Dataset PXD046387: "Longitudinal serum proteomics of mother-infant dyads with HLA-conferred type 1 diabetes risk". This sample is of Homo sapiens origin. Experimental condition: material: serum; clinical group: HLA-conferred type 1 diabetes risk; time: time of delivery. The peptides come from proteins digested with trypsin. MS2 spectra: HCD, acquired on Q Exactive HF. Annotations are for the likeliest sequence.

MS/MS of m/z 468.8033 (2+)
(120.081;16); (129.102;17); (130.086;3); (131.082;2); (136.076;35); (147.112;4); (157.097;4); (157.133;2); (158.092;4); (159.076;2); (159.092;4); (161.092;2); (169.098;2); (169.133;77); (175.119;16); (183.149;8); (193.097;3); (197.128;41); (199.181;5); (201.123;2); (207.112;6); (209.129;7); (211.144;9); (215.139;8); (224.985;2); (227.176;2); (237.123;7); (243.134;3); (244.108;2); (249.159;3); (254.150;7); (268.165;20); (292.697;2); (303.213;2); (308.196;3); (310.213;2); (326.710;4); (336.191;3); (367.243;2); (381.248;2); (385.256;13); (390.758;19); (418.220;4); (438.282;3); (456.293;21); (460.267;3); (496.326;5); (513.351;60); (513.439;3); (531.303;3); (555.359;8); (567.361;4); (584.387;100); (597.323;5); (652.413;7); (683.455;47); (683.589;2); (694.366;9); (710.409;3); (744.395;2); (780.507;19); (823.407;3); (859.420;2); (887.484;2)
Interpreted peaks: y1 +K 147.112 | y2 +R 303.213 | y4 +PL 513.351 | y5 +A 584.387 | y5++ 292.697 | y6 +V 683.455 | y7 +P 780.507 | y7++ 390.758 | b1 +[+43.0058]-L 157.097 | b2 +P 254.150 | y1-NH3 130.086 | y4-NH3 496.326 | y5-NH3 567.361 | a1 129.102 | internal AP 169.098 | internal PV-CO 169.133 | internal PL-CO 183.149 | internal PV 197.128 | internal PL 211.144 | internal PVA 268.165 | internal PLR 367.243 | internal VAPL 381.248 | internal APLR 438.282
Candidate: [+43.0058]-LPVAPLRK
Match probability: 80%